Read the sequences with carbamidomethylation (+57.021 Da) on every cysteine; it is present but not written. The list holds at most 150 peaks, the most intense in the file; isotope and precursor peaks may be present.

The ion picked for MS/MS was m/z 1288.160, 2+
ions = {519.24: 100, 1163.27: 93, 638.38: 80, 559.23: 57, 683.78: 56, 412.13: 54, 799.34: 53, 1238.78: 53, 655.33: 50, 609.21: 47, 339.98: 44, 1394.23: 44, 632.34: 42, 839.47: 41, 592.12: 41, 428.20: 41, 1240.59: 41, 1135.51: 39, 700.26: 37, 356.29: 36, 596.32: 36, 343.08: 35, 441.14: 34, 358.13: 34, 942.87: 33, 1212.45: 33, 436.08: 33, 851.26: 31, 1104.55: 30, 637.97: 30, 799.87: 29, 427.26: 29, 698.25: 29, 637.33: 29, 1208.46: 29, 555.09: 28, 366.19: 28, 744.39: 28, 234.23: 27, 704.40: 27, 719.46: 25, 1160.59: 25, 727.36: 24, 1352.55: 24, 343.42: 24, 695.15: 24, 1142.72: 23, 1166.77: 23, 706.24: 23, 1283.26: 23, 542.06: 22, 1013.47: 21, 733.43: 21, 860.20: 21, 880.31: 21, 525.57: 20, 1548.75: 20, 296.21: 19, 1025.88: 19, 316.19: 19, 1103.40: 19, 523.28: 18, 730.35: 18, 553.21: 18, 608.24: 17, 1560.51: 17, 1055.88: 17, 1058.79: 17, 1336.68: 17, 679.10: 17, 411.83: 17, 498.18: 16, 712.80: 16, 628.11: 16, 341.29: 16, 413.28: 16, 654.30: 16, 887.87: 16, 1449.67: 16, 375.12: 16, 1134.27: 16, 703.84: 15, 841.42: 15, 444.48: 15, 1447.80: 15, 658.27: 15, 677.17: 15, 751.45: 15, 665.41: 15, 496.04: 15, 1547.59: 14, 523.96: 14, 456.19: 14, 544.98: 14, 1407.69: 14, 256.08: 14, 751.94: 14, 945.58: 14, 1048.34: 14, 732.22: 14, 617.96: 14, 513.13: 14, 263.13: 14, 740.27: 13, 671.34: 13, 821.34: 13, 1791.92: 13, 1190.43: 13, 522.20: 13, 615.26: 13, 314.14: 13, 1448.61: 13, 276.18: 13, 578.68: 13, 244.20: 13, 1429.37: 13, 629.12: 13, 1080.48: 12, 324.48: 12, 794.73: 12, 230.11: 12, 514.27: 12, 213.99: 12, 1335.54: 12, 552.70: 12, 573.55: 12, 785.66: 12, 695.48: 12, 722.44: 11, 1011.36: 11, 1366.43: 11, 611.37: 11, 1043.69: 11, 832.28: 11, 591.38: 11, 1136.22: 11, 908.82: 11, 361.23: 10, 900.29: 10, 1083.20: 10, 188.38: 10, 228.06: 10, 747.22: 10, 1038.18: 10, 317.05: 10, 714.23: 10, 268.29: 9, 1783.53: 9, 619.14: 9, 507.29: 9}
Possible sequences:
- DNLESLIDQVLTVNFLELDQEK (prob. 0.90)
Modifications: none
Calculated mass: 2574.3065 Da
Explained intensity: 14%
Cleavages seen: 9 of 21
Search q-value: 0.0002
Measured neutral mass: 2574.305 Da
Order not fixed by the main ion series: D1-N2, E4-S5, L6-D8, Q9-L11, T12-V13, N14-E17, D19-Q20, E21-K22
Assigned peaks: y4 (519.24) | b5 (559.23) | b6-NH3 (655.33) | y5 (632.34) | b11 (1240.59) | y9 (1135.51) | b3 (343.08) | b6-H2O (654.30) | y5-NH3 (615.26) | y2 (276.18) | b2 (230.11) | y11 (1335.54) | b9-NH3 (1011.36) | b8 (900.29)

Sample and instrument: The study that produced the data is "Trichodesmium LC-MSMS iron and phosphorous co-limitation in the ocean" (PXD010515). The sample under study is from Trichodesmium erythraeum IMS101. The sample: strain: IMS101. Digestion was done with trypsin. Analysis was carried out on Orbitrap Fusion. Fragment tolerance: 0.5 m/z.